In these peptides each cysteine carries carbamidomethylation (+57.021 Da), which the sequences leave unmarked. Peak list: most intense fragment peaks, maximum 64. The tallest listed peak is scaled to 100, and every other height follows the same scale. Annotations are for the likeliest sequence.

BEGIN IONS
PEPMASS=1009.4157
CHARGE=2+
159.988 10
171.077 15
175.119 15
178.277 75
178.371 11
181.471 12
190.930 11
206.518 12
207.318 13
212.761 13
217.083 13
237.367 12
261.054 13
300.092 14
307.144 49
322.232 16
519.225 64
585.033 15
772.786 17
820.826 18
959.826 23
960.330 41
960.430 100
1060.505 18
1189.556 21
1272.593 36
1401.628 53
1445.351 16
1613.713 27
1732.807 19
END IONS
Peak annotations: none
Suggested sequence: no reliable match
Precursor neutral mass: 2016.817 Da

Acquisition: Organisms in this study: Saccharomyces cerevisiae and Homo sapiens. Recorded for this sample: extract: phosphopeptides (Fe(III)-IMAC enrichment). The instrument used was Orbitrap Fusion Lumos.